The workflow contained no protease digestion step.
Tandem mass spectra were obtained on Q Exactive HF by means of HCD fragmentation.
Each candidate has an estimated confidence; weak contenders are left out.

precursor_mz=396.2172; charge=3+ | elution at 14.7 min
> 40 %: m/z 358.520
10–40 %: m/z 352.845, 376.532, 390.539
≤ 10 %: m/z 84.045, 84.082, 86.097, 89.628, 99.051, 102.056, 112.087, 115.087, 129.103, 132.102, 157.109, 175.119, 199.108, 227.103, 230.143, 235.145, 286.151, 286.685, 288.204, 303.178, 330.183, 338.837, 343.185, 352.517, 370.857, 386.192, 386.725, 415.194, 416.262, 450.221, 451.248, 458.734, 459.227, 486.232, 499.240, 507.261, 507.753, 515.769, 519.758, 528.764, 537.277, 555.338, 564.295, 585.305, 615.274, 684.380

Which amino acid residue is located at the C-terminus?
Leucine or isoleucine (L/I).

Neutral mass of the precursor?
By the relation M = (m/z − 1.00728) × 3, M is 1185.630 Da.

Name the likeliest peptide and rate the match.
REEAERQRL
Posterior probability: 0.99

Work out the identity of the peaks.
- 84.045: imm. E-H2O
- 86.097: imm. L/I
- 102.056: imm. E
- 112.087: imm. R-NH3
- 132.102: y1
- 286.151: b2
- 286.685: y4++
- 288.204: y2
- 386.192: b6++
- 386.725: y6++
- 390.539: precursor-NH3+++
- 415.194: b3
- 416.262: y3
- 450.221: b7++
- 451.248: y7++
- 486.232: b4
- 515.769: y8++
- 519.758: b8-NH3++
- 555.338: y4-NH3
- 615.274: b5
- 684.380: y5-NH3